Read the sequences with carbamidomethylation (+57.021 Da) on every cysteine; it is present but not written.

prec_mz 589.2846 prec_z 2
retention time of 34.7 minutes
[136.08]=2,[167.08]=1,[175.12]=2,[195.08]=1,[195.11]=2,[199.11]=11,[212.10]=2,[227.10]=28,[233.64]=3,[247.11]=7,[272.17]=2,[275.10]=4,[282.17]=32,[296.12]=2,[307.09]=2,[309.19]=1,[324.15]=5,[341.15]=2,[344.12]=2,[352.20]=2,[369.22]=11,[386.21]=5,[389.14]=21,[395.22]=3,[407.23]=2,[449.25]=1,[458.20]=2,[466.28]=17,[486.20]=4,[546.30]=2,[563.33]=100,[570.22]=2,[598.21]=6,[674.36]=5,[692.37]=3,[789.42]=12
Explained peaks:
ion	m/z
y1+ +R	175.12
y2+ +P	272.17
y3+ +P	369.22
y4+ +P	466.28
y5+ +P	563.33
y5++	282.17
y6+ +E	692.37
y7+ +P	789.42
y7++	395.22
b2+ +[Gln->pyro-Glu]-QY	275.10
b3+ +N	389.14
b4+ +P	486.20
y3-NH3+	352.20
y4-NH3+	449.25
y5-NH3+	546.30
y6-H2O+	674.36
y7-H2O++	386.21
b5-NH3+	598.21
a2+	247.11
a4+	458.20
int. PP	195.11
int. PE-CO	199.11
int. NP	212.10
int. PE	227.10
int. PEP	324.15
int. NPE	341.15
immonium Y	136.08
Assignment: [Gln->pyro-Glu]-QYNPEPPPPR, probability 99%
Elemental formula: C54H76N14O16; Monoisotopic mass: 1176.5564 Da; Backbone bonds with an ion: 8 of 9; Protein: Calpain small subunit 1 (CAPNS1, P04632); Species: Homo sapiens; Order not fixed by the main ion series: Q1-Y2

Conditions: Taxonomy: Homo sapiens. The spectra were recorded with HCD fragmentation.